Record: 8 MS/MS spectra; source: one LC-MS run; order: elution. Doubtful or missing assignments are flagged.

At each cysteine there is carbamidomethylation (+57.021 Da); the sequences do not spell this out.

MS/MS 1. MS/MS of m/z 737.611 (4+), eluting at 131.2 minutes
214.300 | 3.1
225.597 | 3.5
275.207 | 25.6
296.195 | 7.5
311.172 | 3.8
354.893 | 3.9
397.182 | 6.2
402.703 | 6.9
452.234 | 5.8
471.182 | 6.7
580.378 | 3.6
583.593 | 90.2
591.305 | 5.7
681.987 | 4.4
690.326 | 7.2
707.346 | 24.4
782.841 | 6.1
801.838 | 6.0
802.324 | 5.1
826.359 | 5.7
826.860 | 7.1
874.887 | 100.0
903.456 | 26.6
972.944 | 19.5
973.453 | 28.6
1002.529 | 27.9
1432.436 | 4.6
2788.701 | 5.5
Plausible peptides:
* GPNQPGGVPVVPVPSGGGDASGGGDKDGSGDKK at M+1 0.90
Cleavages seen: 9 of 32
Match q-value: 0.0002
Precursor neutral mass: 2946.415 Da (M+1 peak)
Order taken from the database: G1-Q4, P5-V8, P9-V10, P12-V13, G16-D27, G28-D31
Explained peaks:
214.300 | 3.1 unknown
225.597 | 3.5 unknown
275.207 | 25.6 y2
296.195 | 7.5 internal VPV
311.172 | 3.8 internal PGGV
354.893 | 3.9 unknown
397.182 | 6.2 b4
402.703 | 6.9 unknown
452.234 | 5.8 unknown
471.182 | 6.7 internal PSGGGD
580.378 | 3.6 unknown
583.593 | 90.2 y20^3+
591.305 | 5.7 y6
681.987 | 4.4 y23^3+
690.326 | 7.2 b8-NH3
707.346 | 24.4 b8
782.841 | 6.1 y18^2+
801.838 | 6.0 unknown
802.324 | 5.1 unknown
826.359 | 5.7 y19^2+
826.860 | 7.1 y19^2+ M+1
874.887 | 100.0 y20^2+
903.456 | 26.6 b10
972.944 | 19.5 y22^2+
973.453 | 28.6 y22^2+ M+1
1002.529 | 27.9 b11
1432.436 | 4.6 unknown
2788.701 | 5.5 unknown

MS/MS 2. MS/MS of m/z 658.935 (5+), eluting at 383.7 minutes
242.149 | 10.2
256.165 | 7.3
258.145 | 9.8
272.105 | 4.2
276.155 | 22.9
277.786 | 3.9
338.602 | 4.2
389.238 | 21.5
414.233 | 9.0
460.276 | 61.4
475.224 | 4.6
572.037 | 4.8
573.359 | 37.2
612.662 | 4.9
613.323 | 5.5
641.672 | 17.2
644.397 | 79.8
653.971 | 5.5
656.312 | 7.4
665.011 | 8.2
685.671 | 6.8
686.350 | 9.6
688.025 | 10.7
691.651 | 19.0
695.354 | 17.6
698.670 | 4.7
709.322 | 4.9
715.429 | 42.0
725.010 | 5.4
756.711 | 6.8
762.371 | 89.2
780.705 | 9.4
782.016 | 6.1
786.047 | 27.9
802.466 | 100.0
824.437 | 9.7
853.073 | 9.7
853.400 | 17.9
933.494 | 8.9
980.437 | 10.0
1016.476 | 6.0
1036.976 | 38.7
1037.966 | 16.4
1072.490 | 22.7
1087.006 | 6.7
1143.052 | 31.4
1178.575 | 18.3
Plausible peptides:
* IVLQDIKRPERDEWGSCSDAMSAALALEK at M+2 0.90
Cleavages seen: 11 of 28
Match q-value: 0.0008
Precursor neutral mass: 3289.639 Da (M+2 peak)
Order taken from the database: I1-G15, C17-D19, E28-K29
Explained peaks:
242.149 | 10.2 internal LQ
256.165 | 7.3 internal AAL
258.145 | 9.8 y2-H2O
272.105 | 4.2 unknown
276.155 | 22.9 y2
277.786 | 3.9 unknown
338.602 | 4.2 unknown
389.238 | 21.5 y3
414.233 | 9.0 unknown
460.276 | 61.4 y4
475.224 | 4.6 unknown
572.037 | 4.8 unknown
573.359 | 37.2 y5
612.662 | 4.9 b15^3+
613.323 | 5.5 unknown
641.672 | 17.2 b16^3+
644.397 | 79.8 y6
653.971 | 5.5 unknown
656.312 | 7.4 unknown
665.011 | 8.2 unknown
685.671 | 6.8 unknown
686.350 | 9.6 unknown
688.025 | 10.7 unknown
691.651 | 19.0 unknown
695.354 | 17.6 unknown
698.670 | 4.7 unknown
709.322 | 4.9 unknown
715.429 | 42.0 y7
725.010 | 5.4 unknown
756.711 | 6.8 unknown
762.371 | 89.2 b19^3+
780.705 | 9.4 unknown
782.016 | 6.1 unknown
786.047 | 27.9 b20^3+
802.466 | 100.0 y8
824.437 | 9.7 unknown
853.073 | 9.7 unknown
853.400 | 17.9 unknown
933.494 | 8.9 unknown
980.437 | 10.0 unknown
1016.476 | 6.0 unknown
1036.976 | 38.7 unknown
1037.966 | 16.4 unknown
1072.490 | 22.7 unknown
1087.006 | 6.7 unknown
1143.052 | 31.4 b19^2+
1178.575 | 18.3 b20^2+

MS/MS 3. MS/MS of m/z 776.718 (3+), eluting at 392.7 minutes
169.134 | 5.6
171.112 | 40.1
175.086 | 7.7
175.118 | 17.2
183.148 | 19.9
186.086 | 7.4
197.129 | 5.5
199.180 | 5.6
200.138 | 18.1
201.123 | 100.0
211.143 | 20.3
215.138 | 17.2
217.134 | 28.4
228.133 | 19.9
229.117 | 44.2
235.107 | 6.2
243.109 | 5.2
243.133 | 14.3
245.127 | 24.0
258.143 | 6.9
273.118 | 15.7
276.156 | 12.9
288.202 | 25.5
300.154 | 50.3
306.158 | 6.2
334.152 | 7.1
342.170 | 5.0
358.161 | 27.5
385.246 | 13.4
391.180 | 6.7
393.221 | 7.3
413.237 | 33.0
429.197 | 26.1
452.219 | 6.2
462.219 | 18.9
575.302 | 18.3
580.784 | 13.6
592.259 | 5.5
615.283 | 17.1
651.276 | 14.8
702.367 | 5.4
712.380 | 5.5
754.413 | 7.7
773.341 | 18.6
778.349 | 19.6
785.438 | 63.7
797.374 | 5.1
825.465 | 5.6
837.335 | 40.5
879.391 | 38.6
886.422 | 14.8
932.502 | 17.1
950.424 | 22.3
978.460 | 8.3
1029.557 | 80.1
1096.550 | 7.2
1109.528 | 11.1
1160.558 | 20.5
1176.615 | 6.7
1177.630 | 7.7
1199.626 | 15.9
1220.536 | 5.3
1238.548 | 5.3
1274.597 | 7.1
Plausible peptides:
* DIEAYSSLSGQFPFPIIADEK at M+1 0.95
Cleavages seen: 12 of 20
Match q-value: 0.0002
Precursor neutral mass: 2327.132 Da (M+1 peak)
Order taken from the database: D1-I2, S6-Q11, P15-I16, E20-K21
Explained peaks:
169.134 | 5.6 unknown
171.112 | 40.1 unknown
175.086 | 7.7 unknown
175.118 | 17.2 unknown
183.148 | 19.9 unknown
186.086 | 7.4 unknown
197.129 | 5.5 unknown
199.180 | 5.6 unknown
200.138 | 18.1 unknown
201.123 | 100.0 a2
211.143 | 20.3 unknown
215.138 | 17.2 unknown
217.134 | 28.4 unknown
228.133 | 19.9 unknown
229.117 | 44.2 b2
235.107 | 6.2 unknown
243.109 | 5.2 unknown
243.133 | 14.3 unknown
245.127 | 24.0 unknown
258.143 | 6.9 y2-H2O
273.118 | 15.7 internal SGQ
276.156 | 12.9 y2
288.202 | 25.5 unknown
300.154 | 50.3 internal IAD
306.158 | 6.2 unknown
334.152 | 7.1 unknown
342.170 | 5.0 unknown
358.161 | 27.5 b3
385.246 | 13.4 unknown
391.180 | 6.7 y3
393.221 | 7.3 y7^2+
413.237 | 33.0 internal IIAD
429.197 | 26.1 b4
452.219 | 6.2 unknown
462.219 | 18.9 y4
575.302 | 18.3 y5
580.784 | 13.6 unknown
592.259 | 5.5 b5
615.283 | 17.1 unknown
651.276 | 14.8 unknown
702.367 | 5.4 unknown
712.380 | 5.5 unknown
754.413 | 7.7 unknown
773.341 | 18.6 unknown
778.349 | 19.6 unknown
785.438 | 63.7 y7
797.374 | 5.1 unknown
825.465 | 5.6 unknown
837.335 | 40.5 unknown
879.391 | 38.6 unknown
886.422 | 14.8 unknown
932.502 | 17.1 y8
950.424 | 22.3 unknown
978.460 | 8.3 unknown
1029.557 | 80.1 y9
1096.550 | 7.2 unknown
1109.528 | 11.1 unknown
1160.558 | 20.5 unknown
1176.615 | 6.7 y10
1177.630 | 7.7 unknown
1199.626 | 15.9 unknown
1220.536 | 5.3 unknown
1238.548 | 5.3 unknown
1274.597 | 7.1 unknown

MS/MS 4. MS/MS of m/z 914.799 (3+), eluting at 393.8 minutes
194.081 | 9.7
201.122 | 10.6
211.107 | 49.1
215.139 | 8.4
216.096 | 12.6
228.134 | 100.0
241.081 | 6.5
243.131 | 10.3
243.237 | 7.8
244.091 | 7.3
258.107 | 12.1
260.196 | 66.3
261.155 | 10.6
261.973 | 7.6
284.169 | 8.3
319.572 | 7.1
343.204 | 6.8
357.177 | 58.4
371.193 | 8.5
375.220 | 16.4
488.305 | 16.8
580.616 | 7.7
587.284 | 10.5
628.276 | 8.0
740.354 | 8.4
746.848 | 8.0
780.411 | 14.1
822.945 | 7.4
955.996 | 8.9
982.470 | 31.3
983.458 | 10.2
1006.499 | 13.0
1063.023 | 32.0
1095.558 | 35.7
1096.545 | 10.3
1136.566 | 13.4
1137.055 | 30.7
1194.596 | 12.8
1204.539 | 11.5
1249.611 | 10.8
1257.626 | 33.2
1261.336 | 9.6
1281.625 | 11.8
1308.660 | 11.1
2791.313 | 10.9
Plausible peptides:
* VQELFNTIEEEKSVISDYEIDLK at M+1 0.90
Cleavages seen: 10 of 22
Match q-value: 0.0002
Precursor neutral mass: 2741.375 Da (M+1 peak)
Order taken from the database: V1-Q2, F5-V14, S16-D17, L22-K23
Explained peaks:
194.081 | 9.7 unknown
201.122 | 10.6 internal IS
211.107 | 49.1 b2-NH3
215.139 | 8.4 internal TI
216.096 | 12.6 internal NT
228.134 | 100.0 b2
241.081 | 6.5 unknown
243.131 | 10.3 internal EL
243.237 | 7.8 unknown
244.091 | 7.3 unknown
258.107 | 12.1 internal QE
260.196 | 66.3 y2
261.155 | 10.6 unknown
261.973 | 7.6 unknown
284.169 | 8.3 unknown
319.572 | 7.1 unknown
343.204 | 6.8 unknown
357.177 | 58.4 b3
371.193 | 8.5 internal QEL
375.220 | 16.4 y3
488.305 | 16.8 y4
580.616 | 7.7 unknown
587.284 | 10.5 unknown
628.276 | 8.0 unknown
740.354 | 8.4 unknown
746.848 | 8.0 unknown
780.411 | 14.1 y6
822.945 | 7.4 unknown
955.996 | 8.9 unknown
982.470 | 31.3 y8
983.458 | 10.2 unknown
1006.499 | 13.0 unknown
1063.023 | 32.0 b18^2+
1095.558 | 35.7 y9
1096.545 | 10.3 unknown
1136.566 | 13.4 y19^2+
1137.055 | 30.7 unknown
1194.596 | 12.8 unknown
1204.539 | 11.5 unknown
1249.611 | 10.8 unknown
1257.626 | 33.2 y21^2+
1261.336 | 9.6 unknown
1281.625 | 11.8 unknown
1308.660 | 11.1 unknown
2791.313 | 10.9 unknown

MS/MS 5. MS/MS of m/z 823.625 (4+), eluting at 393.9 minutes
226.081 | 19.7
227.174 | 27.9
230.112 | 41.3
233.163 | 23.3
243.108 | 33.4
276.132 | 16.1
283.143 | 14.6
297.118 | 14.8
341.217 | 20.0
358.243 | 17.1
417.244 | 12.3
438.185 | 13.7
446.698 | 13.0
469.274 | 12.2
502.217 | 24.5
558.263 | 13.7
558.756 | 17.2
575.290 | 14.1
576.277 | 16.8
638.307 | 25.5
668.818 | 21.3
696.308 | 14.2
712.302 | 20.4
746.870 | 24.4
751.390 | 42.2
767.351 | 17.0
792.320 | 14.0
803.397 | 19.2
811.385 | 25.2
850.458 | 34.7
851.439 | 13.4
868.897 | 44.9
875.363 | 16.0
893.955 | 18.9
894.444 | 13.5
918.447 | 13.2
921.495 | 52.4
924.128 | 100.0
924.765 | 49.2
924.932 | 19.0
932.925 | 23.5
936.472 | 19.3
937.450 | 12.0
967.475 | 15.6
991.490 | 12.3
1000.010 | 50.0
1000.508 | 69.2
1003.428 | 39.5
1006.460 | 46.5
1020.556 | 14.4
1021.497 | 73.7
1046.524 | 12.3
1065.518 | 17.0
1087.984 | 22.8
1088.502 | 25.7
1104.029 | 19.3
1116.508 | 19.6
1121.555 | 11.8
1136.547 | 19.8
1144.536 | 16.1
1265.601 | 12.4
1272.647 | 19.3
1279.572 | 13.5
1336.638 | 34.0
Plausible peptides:
* NPHTFDYQLYFQDEGVAEAEFEKDIER at M+1 0.99
Cleavages seen: 15 of 26
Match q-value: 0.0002
Precursor neutral mass: 3290.471 Da (M+1 peak)
Order taken from the database: N1-D6, G15-V16, F21-D24, I25-R27
Explained peaks:
226.081 | 19.7 unknown
227.174 | 27.9 unknown
230.112 | 41.3 unknown
233.163 | 23.3 unknown
243.108 | 33.4 unknown
276.132 | 16.1 unknown
283.143 | 14.6 unknown
297.118 | 14.8 unknown
341.217 | 20.0 unknown
358.243 | 17.1 unknown
417.244 | 12.3 y3
438.185 | 13.7 b7^2+
446.698 | 13.0 unknown
469.274 | 12.2 unknown
502.217 | 24.5 b8^2+
558.263 | 13.7 unknown
558.756 | 17.2 b9^2+
575.290 | 14.1 unknown
576.277 | 16.8 unknown
638.307 | 25.5 unknown
668.818 | 21.3 y11^2+
696.308 | 14.2 unknown
712.302 | 20.4 b6
746.870 | 24.4 y13^2+
751.390 | 42.2 unknown
767.351 | 17.0 unknown
792.320 | 14.0 unknown
803.397 | 19.2 unknown
811.385 | 25.2 y14^2+
850.458 | 34.7 unknown
851.439 | 13.4 unknown
868.897 | 44.9 y15^2+
875.363 | 16.0 b7
893.955 | 18.9 unknown
894.444 | 13.5 unknown
918.447 | 13.2 unknown
921.495 | 52.4 unknown
924.128 | 100.0 unknown
924.765 | 49.2 unknown
924.932 | 19.0 unknown
932.925 | 23.5 y16^2+
936.472 | 19.3 y7
937.450 | 12.0 unknown
967.475 | 15.6 unknown
991.490 | 12.3 unknown
1000.010 | 50.0 unknown
1000.508 | 69.2 unknown
1003.428 | 39.5 b8
1006.460 | 46.5 y17^2+
1020.556 | 14.4 unknown
1021.497 | 73.7 unknown
1046.524 | 12.3 unknown
1065.518 | 17.0 y8
1087.984 | 22.8 y18^2+
1088.502 | 25.7 unknown
1104.029 | 19.3 unknown
1116.508 | 19.6 b9
1121.555 | 11.8 unknown
1136.547 | 19.8 y9
1144.536 | 16.1 y19^2+
1265.601 | 12.4 y10
1272.647 | 19.3 unknown
1279.572 | 13.5 b10
1336.638 | 34.0 y11

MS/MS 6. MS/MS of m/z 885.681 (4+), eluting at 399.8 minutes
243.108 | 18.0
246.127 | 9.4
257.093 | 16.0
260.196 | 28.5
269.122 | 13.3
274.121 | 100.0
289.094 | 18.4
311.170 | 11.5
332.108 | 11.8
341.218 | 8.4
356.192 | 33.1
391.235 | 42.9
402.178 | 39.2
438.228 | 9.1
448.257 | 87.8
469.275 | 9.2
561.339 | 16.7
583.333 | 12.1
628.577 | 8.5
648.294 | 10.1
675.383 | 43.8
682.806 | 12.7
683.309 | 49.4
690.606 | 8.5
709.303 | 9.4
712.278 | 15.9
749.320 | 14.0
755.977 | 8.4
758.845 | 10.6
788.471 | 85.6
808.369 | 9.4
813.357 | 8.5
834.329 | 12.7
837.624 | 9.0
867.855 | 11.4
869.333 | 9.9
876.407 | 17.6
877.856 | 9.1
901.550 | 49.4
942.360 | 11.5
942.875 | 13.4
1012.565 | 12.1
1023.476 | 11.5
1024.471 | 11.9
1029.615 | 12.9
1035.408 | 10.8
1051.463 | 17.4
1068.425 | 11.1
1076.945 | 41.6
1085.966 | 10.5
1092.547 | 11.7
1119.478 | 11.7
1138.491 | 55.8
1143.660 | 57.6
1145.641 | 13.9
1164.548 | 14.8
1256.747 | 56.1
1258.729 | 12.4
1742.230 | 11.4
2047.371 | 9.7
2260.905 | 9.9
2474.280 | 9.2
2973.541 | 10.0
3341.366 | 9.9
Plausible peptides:
* LCQPDNIHVCDGSEEENATLINQLLNIGMIK at M+1 0.80
* LCQPDNIHVCDGSEEEN[Deamidated]ATLINQLLNIGMIK 0.05
* LCQPDN[Deamidated]IHVCDGSEEENATLINQLLNIGMIK 0.05
The 1 Da shift has two readings: isotope or deamidation.
Precursor neutral mass: 3538.695 Da (M+1 peak)
Explained peaks, taking the likeliest candidate:
243.108 | 18.0 internal NQ
246.127 | 9.4 a2
257.093 | 16.0 unknown
260.196 | 28.5 y2
269.122 | 13.3 unknown
274.121 | 100.0 b2
289.094 | 18.4 internal CQ
311.170 | 11.5 unknown
332.108 | 11.8 unknown
341.218 | 8.4 internal LIN
356.192 | 33.1 internal INQ
391.235 | 42.9 y3
402.178 | 39.2 b3
438.228 | 9.1 unknown
448.257 | 87.8 y4
469.275 | 9.2 internal LINQ
561.339 | 16.7 y5
583.333 | 12.1 unknown
628.577 | 8.5 unknown
648.294 | 10.1 unknown
675.383 | 43.8 y6
682.806 | 12.7 unknown
683.309 | 49.4 unknown
690.606 | 8.5 unknown
709.303 | 9.4 unknown
712.278 | 15.9 unknown
749.320 | 14.0 unknown
755.977 | 8.4 unknown
758.845 | 10.6 unknown
788.471 | 85.6 y7
808.369 | 9.4 unknown
813.357 | 8.5 unknown
834.329 | 12.7 unknown
837.624 | 9.0 unknown
867.855 | 11.4 unknown
869.333 | 9.9 b15-NH3^2+
876.407 | 17.6 unknown
877.856 | 9.1 b15^2+
901.550 | 49.4 y8
942.360 | 11.5 unknown
942.875 | 13.4 unknown
1012.565 | 12.1 unknown
1023.476 | 11.5 unknown
1024.471 | 11.9 unknown
1029.615 | 12.9 y9
1035.408 | 10.8 unknown
1051.463 | 17.4 unknown
1068.425 | 11.1 unknown
1076.945 | 41.6 unknown
1085.966 | 10.5 unknown
1092.547 | 11.7 unknown
1119.478 | 11.7 unknown
1138.491 | 55.8 unknown
1143.660 | 57.6 y10
1145.641 | 13.9 unknown
1164.548 | 14.8 unknown
1256.747 | 56.1 y11
1258.729 | 12.4 unknown
1742.230 | 11.4 unknown
2047.371 | 9.7 unknown
2260.905 | 9.9 unknown
2474.280 | 9.2 unknown
2973.541 | 10.0 unknown
3341.366 | 9.9 unknown

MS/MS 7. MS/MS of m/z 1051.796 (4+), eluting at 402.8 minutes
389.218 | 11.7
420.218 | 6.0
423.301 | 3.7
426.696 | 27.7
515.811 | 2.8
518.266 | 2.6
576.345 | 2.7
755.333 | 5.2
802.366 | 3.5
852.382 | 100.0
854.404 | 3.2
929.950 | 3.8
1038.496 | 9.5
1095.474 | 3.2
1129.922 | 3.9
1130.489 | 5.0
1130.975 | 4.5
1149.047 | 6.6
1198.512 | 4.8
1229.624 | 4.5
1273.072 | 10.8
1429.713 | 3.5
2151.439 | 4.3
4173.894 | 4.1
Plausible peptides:
* FLQEADLELNLGEIVDKEIKPSTPVLLCSVPGYDASSR at M+1 0.60
Precursor neutral mass: 4203.155 Da (M+1 peak)
Explained peaks:
389.218 | 11.7 b3
420.218 | 6.0 y4
423.301 | 3.7 unknown
426.696 | 27.7 y8^2+
515.811 | 2.8 unknown
518.266 | 2.6 b4
576.345 | 2.7 unknown
755.333 | 5.2 y7
802.366 | 3.5 unknown
852.382 | 100.0 y8
854.404 | 3.2 unknown
929.950 | 3.8 unknown
1038.496 | 9.5 y10
1095.474 | 3.2 unknown
1129.922 | 3.9 unknown
1130.489 | 5.0 unknown
1130.975 | 4.5 unknown
1149.047 | 6.6 unknown
1198.512 | 4.8 y11
1229.624 | 4.5 unknown
1273.072 | 10.8 unknown
1429.713 | 3.5 unknown
2151.439 | 4.3 unknown
4173.894 | 4.1 unknown

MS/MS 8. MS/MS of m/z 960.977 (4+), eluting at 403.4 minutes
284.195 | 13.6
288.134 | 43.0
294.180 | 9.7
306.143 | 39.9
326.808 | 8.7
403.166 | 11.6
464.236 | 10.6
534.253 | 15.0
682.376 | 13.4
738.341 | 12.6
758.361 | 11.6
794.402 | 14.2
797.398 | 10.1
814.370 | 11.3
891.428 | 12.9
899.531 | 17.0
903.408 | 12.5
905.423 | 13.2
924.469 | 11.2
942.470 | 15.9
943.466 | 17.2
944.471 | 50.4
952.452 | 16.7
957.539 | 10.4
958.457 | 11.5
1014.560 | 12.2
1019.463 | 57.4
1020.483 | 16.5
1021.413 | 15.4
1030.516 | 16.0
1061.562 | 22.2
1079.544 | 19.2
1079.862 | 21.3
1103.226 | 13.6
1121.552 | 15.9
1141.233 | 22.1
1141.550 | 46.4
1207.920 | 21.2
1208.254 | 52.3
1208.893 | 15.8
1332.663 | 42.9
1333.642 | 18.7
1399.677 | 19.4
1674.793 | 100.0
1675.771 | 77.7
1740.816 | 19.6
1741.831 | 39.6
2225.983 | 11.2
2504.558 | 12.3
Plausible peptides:
* AFSLDAFVTSHPVQVTVYHPDEINEVFDTISYAK at M+1 0.90
Cleavages seen: 10 of 33
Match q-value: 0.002
Precursor neutral mass: 3839.879 Da (M+1 peak)
Order taken from the database: A1-F2, A6-H11, P12-H19, P20-V26, T29-Y32, A33-K34
Explained peaks:
284.195 | 13.6 unknown
288.134 | 43.0 b3-H2O
294.180 | 9.7 unknown
306.143 | 39.9 b3
326.808 | 8.7 unknown
403.166 | 11.6 unknown
464.236 | 10.6 y8-NH3^2+
534.253 | 15.0 b5
682.376 | 13.4 y6
738.341 | 12.6 unknown
758.361 | 11.6 unknown
794.402 | 14.2 unknown
797.398 | 10.1 y7
814.370 | 11.3 unknown
891.428 | 12.9 unknown
899.531 | 17.0 unknown
903.408 | 12.5 unknown
905.423 | 13.2 unknown
924.469 | 11.2 unknown
942.470 | 15.9 unknown
943.466 | 17.2 unknown
944.471 | 50.4 y8
952.452 | 16.7 unknown
957.539 | 10.4 unknown
958.457 | 11.5 unknown
1014.560 | 12.2 unknown
1019.463 | 57.4 unknown
1020.483 | 16.5 unknown
1021.413 | 15.4 unknown
1030.516 | 16.0 unknown
1061.562 | 22.2 unknown
1079.544 | 19.2 unknown
1079.862 | 21.3 unknown
1103.226 | 13.6 unknown
1121.552 | 15.9 unknown
1141.233 | 22.1 y30^3+
1141.550 | 46.4 unknown
1207.920 | 21.2 y32^3+
1208.254 | 52.3 b32^3+
1208.893 | 15.8 unknown
1332.663 | 42.9 y23^2+
1333.642 | 18.7 unknown
1399.677 | 19.4 unknown
1674.793 | 100.0 unknown
1675.771 | 77.7 unknown
1740.816 | 19.6 y15
1741.831 | 39.6 y15 M+1
2225.983 | 11.2 unknown
2504.558 | 12.3 unknown

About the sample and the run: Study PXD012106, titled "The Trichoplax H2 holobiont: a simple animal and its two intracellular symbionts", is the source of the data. Taxonomy: Trichoplax sp. H2. Recorded for this sample: material: whole animals. Digested with trypsin. The fragmentation method was HCD, and the measurements were made on Q Exactive.